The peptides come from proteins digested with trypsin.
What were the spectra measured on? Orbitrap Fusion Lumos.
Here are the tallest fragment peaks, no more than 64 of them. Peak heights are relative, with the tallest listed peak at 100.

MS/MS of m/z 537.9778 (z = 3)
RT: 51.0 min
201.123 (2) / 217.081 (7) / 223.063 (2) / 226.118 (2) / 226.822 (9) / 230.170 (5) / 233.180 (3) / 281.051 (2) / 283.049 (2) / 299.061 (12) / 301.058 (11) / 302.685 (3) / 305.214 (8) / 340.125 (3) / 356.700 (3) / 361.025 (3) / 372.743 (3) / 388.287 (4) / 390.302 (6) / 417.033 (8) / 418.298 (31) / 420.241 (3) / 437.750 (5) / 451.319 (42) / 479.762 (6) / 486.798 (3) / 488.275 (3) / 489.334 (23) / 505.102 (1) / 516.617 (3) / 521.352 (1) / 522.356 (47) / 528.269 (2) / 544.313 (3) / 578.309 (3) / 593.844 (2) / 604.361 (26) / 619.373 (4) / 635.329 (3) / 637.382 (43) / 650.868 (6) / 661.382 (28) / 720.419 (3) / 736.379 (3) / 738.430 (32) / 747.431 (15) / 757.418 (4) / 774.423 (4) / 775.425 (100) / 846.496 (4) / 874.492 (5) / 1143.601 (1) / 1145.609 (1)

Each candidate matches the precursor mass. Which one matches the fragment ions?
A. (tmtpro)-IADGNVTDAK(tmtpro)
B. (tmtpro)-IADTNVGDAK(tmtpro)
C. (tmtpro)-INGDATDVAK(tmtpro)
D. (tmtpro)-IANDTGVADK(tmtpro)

Answer: A

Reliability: 99%
Assigned peaks:
* 201.12 = internal VT
* 217.08 = internal TD
* 305.21 = whole tag
* 390.30 = a1
* 418.30 = b1
* 451.32 = y1
* 489.33 = b2
* 522.36 = y2
* 604.36 = b3
* 619.37 = y3-H2O
* 637.38 = y3
* 661.38 = b4
* 720.42 = y4-H2O
* 738.43 = y4
* 747.43 = a5
* 757.42 = b5-H2O
* 775.43 = b5
* 846.50 = a6
* 874.49 = b6
* 1143.60 = b9-H2O